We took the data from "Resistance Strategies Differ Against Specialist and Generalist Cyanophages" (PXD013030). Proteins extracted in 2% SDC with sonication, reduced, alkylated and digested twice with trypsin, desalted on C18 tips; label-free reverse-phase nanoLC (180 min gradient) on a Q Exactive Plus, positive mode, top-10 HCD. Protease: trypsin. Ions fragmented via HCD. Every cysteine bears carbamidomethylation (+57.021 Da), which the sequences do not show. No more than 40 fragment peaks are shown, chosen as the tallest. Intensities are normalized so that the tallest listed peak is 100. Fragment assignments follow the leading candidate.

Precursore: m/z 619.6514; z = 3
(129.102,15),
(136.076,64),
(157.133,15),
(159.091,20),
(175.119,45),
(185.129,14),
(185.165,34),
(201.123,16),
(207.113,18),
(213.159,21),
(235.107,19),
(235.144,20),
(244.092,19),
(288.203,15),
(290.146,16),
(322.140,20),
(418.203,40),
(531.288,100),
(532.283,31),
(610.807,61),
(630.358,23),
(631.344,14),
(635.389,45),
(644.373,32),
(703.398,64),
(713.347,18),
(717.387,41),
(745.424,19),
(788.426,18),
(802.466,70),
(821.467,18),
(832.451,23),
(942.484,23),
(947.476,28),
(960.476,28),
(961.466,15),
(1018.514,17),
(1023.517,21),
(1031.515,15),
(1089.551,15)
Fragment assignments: Y immonium 136.076, y1+ 175.119, a2+ 207.113, b2+ 235.107, b3+ 322.140, y3+ 418.203, y4+ 531.288, y5+ 644.373, y6+ 745.424, y7+ 832.451, y8+ 947.476, y9+ 1018.514, y10+ 1089.551
Likeliest peptide: YASYALVAADSTILNER 99%
Mods: none | Elemental formula: C82H129N21O28 | Calculated monoisotopic mass: 1855.9316 Da | Error: +0.4 ppm | Intensity explained: 38% | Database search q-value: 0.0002